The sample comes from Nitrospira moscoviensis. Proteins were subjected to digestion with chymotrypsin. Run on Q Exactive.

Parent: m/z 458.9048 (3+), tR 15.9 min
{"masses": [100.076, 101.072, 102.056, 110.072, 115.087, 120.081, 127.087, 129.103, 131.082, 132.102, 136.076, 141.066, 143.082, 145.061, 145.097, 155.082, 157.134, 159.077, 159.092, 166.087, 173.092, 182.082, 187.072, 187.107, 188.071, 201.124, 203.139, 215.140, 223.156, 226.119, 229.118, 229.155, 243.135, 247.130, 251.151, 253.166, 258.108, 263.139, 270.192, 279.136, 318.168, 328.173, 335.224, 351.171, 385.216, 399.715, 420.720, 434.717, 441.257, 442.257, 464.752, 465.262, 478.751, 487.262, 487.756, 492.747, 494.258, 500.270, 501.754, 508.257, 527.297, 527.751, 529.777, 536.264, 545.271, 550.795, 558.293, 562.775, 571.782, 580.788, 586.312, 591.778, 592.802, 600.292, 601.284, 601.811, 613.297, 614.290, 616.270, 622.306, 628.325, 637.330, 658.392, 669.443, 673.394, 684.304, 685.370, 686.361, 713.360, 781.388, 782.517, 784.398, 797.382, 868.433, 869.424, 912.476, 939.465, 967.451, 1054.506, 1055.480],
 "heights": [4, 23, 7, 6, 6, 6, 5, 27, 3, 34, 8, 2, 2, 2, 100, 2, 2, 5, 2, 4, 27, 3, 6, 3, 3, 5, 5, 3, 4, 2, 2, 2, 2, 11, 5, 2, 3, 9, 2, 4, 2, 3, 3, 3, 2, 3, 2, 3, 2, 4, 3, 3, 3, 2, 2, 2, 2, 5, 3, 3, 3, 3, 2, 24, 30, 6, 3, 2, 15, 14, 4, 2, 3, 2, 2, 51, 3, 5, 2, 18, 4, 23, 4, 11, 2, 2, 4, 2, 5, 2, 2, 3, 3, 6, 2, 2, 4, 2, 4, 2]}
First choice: TASGERDRLAADL
Conf.: almost certain
Elemental formula: C55H95N19O22 | Share of listed intensity explained: 47% | Observed mass: 1373.693 Da
What each peak is: 102.06 imm. E | 115.09 int(AA-CO) | 131.08 int(AS-CO) | 132.10 y1 | 141.07 int(AS-H2O) | 143.08 int(AA) | 145.06 int(SG) | 145.10 a2 | 155.08 b2-H2O | 159.08 int(AS) | 173.09 b2 | 187.07 int(GE) | 229.12 y2-H2O | 247.13 y2 | 258.11 int(AAD) | 270.19 int(RL) | 318.17 y3 | 465.26 y8 2+ | 558.29 y10 2+ | 592.80 y11-H2O 2+ | 601.81 y11 2+ | 613.30 b12-H2O 2+ | 622.31 b12 2+ | 628.33 y12-H2O 2+ | 637.33 y12 2+ | 658.39 y6